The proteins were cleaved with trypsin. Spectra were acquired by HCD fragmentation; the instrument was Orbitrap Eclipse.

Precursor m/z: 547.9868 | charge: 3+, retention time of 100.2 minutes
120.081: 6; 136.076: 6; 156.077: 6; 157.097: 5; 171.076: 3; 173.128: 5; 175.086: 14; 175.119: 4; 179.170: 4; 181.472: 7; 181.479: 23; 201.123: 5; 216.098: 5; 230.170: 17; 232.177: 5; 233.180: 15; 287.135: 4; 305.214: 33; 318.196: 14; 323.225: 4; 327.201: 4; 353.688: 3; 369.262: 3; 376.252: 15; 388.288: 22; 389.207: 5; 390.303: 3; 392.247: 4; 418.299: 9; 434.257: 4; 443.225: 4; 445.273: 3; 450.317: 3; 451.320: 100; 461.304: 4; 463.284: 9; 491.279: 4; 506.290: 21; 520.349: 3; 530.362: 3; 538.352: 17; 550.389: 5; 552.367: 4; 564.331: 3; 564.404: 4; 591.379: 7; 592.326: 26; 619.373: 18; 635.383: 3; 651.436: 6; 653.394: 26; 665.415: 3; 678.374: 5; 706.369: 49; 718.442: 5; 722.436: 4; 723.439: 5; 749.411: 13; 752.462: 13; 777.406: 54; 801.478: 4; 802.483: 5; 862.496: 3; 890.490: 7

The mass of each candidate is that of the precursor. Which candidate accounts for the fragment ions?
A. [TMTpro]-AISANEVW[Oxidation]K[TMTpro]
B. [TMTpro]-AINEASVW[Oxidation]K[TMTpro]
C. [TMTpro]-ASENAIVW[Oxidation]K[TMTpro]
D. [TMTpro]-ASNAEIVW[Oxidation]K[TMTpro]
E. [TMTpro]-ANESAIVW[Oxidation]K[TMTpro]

The peptide is [TMTpro]-ASENAIVW[Oxidation]K[TMTpro] (C). Matching b and y ions: 6 for A, 6 for B, 10 for C, 8 for D and 8 for E.

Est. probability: 0.90
Assigned peaks: cleaved tag (305.214); y2^2+ (327.201); b1 (376.252); b2-18 (445.273); y1 (451.320); b2 (463.284); a3 (564.331); b3 (592.326); y2-18 (635.383); y2 (653.394); a4 (678.374); b4 (706.369); a5 (749.411); y3 (752.462); b5 (777.406); a6 (862.496); b6 (890.490)